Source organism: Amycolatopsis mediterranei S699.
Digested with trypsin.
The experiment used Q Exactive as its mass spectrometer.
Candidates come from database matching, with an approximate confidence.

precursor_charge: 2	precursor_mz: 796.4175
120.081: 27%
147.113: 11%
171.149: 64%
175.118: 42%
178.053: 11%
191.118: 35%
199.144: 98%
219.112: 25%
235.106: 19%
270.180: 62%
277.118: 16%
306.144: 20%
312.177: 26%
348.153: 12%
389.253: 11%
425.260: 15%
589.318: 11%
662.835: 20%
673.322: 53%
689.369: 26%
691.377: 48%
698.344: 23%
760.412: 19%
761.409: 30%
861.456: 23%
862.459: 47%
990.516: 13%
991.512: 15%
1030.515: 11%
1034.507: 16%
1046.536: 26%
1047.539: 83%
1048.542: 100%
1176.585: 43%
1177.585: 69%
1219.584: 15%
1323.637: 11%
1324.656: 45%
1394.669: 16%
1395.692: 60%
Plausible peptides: {"VVAFEGQTATYLHR": "99%"}
Elemental formula: C72H110N20O21
Calculated monoisotopic mass: 1590.8154 Da
Precursor mass error: +3.1 ppm
Backbone bonds with an ion: 9 of 13
Protein match: Elongation factor Ts (tsf, A0A9R0NTU0)
Observed mass: 1590.820 Da
Residues the ladder does not order: F4-E5, G6-Q7, T10-Y11
Peak labels: 120.081 [imm F] | 171.149 [a2] | 175.118 [y1] | 199.144 [b2] | 270.180 [b3] | 312.177 [y2] | 348.153 [internal AFE] | 425.260 [y3] | 689.369 [y5] | 760.412 [y6] | 861.456 [y7] | 1046.536 [y9]